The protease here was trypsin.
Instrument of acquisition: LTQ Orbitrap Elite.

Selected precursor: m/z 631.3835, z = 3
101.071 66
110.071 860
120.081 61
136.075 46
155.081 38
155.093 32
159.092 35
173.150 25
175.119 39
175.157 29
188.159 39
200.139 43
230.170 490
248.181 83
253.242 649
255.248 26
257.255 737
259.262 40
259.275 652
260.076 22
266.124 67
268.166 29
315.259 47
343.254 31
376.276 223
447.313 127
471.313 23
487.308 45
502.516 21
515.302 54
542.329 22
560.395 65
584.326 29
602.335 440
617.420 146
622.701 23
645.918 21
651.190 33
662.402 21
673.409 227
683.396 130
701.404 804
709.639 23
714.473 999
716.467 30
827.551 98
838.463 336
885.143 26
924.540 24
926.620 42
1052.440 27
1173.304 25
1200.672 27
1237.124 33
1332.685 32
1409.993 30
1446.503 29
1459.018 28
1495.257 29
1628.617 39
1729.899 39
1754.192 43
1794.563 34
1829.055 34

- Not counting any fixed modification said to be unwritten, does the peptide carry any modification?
  Yes. Modification entry: a TMT 6/10/11-plex tag on the N-terminus and a TMT 6/10/11-plex tag on K14.

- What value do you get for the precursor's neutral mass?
  That works out to 1891.129 Da: (m/z − 1.00728) × 3.

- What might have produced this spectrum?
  {"[TMT6plex]-EGVSVHQVLPGIAK[TMT6plex]": "99%"}

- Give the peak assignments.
  y1 376.28, y2 447.31, y3 560.40, y4 617.42, y5 714.47, y6 827.55, y7 926.62, b3 515.30, b4 602.34, b5 701.40, b6 838.46, b4-18 584.33, b5-18 683.40, a3 487.31, a5 673.41, PG internal 155.08, HQ internal 266.12, LPG internal 268.17, imm(Q) 101.07, imm(H) 110.07, tag ion 230.17

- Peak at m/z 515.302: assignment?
  Peak at m/z 515.302, assigned b3: the first 3 residues (EGV), charge 1+.

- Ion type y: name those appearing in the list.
  y1, y2, y3, y4, y5, y6 and y7.

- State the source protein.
  Uncharacterized protein (MGAL_10B048533, A0A8B6GGM7), residues 234 to 247.